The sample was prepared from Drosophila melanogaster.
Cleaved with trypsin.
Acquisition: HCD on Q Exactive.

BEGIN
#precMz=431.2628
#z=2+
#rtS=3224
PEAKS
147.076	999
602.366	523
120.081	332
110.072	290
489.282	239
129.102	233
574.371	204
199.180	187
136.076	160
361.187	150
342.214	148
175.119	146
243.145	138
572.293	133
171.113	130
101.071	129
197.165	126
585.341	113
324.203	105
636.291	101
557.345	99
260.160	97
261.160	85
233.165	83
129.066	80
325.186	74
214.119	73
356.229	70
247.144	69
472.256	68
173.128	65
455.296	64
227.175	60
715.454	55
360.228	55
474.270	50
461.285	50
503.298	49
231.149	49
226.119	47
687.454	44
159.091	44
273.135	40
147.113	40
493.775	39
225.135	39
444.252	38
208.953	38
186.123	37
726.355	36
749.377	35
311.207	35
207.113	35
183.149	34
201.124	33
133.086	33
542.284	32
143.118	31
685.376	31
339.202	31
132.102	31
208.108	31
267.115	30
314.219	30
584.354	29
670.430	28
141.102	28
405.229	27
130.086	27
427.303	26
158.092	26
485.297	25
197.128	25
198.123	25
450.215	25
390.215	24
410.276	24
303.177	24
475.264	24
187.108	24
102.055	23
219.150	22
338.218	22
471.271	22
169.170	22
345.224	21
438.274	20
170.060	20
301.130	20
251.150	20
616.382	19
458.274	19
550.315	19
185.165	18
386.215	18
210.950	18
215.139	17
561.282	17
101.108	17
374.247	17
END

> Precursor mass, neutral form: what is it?
Mass (neutral) 860.511 Da, computed as (m/z − 1.00728) × 2.

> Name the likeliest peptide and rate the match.
1. KNVFIIGA (confident, 98%)

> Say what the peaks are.
a(1)+: 101.108
immonium F: 120.081
y(2)-H2O+: 129.066
int(IG-CO): 143.118
y(2)+: 147.076
int(IG): 171.113
int(NV-CO): 186.123
int(II-CO): 199.180
int(NV): 214.119
int(VF-CO): 219.150
b(2)-H2O+: 225.135
b(2)-NH3+: 226.119
int(II): 227.175
int(FI-CO): 233.165
b(2)+: 243.145
int(VF): 247.144
y(3)+: 260.160
int(FI): 261.160
a(3)+: 314.219
b(3)-H2O+: 324.203
b(3)-NH3+: 325.186
b(3)+: 342.214
int(VFI): 360.228
int(NVF): 361.187
int(FII): 374.247
a(4)+: 461.285
b(4)-H2O+: 471.271
b(4)-NH3+: 472.256
int(NVFI): 474.270
b(4)+: 489.282
a(5)+: 574.371
b(5)-H2O+: 584.354
b(5)-NH3+: 585.341
b(5)+: 602.366
a(6)+: 687.454
b(6)+: 715.454

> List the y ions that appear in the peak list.
y2 and y3.

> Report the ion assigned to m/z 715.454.
What appears at m/z 715.454 is b(6)+, namely the first 6 residues (KNVFII), charge 1+.

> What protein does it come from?
Transitional endoplasmic reticulum ATPase TER94 (TER94, Q7KN62), residues 612 to 619 (other genes whose proteins hold it: 1).

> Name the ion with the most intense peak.
Identity of m/z 147.076: y(2)+ - the last 2 residues (GA), charge 1+.